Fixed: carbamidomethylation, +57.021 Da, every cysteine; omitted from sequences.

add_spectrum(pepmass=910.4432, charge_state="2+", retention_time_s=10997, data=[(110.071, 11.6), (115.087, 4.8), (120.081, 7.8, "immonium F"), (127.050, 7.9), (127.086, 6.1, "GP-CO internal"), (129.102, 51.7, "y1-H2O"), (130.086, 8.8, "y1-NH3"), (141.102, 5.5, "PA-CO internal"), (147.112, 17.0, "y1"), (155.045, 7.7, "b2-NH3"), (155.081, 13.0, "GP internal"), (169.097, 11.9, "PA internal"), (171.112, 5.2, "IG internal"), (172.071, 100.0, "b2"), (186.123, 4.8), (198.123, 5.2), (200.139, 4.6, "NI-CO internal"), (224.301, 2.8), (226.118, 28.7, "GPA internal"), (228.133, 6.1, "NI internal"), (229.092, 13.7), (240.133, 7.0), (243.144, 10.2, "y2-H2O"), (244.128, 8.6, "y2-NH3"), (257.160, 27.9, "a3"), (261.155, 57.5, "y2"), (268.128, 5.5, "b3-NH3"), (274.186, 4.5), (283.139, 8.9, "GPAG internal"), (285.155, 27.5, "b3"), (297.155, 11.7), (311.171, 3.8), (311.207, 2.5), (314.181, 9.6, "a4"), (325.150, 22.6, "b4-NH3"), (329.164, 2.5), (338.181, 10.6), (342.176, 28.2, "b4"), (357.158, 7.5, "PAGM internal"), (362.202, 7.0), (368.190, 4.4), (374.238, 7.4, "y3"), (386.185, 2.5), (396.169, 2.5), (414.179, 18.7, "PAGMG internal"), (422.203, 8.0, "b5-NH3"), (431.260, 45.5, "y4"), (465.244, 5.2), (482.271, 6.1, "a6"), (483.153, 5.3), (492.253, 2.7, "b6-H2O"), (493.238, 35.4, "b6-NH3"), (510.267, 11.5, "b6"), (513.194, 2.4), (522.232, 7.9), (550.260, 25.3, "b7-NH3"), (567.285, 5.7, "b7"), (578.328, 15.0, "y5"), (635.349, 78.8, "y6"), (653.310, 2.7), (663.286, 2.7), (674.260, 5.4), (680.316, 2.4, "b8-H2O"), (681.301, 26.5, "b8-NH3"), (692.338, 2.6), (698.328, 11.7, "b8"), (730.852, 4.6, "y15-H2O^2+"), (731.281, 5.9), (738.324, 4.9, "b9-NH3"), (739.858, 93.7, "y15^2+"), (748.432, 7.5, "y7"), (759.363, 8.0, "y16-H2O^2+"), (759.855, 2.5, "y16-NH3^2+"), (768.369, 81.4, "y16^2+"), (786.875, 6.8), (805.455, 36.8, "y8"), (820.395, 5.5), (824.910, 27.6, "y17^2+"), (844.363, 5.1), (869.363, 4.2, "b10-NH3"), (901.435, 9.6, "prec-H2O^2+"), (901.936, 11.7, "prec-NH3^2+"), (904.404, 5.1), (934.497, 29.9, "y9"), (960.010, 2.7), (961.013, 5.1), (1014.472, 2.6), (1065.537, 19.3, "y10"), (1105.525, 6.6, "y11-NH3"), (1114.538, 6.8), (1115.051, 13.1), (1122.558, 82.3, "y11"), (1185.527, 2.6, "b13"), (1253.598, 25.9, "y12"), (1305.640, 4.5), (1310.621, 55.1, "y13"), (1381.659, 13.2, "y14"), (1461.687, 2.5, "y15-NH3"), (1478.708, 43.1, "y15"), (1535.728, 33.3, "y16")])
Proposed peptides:
  GNIGPAGMGMEGIGFGINK, probability 98%
Modifications: none
Molecular formula: C78H126N22O24S2
Precursor mass error: -2.1 ppm
Bonds covered: 17 of 18
From protein: Heterogeneous nuclear ribonucleoprotein M (HNRNPM, P52272)
Residues: 327-345
Species: Homo sapiens
Residues whose order the peaks leave open: G1-N2

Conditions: organism=Homo sapiens. The sample: strain: K562; material: nuclei; treatment: UV crosslinking; dose: 0.4 J/cm2 UVC; extract: serial poly(A) RNA interactome capture; method: nanoLC-MS/MS Q Exactive Plus, data-dependent; fraction: strong anion exchange pH 11. Acquired with HCD fragmentation.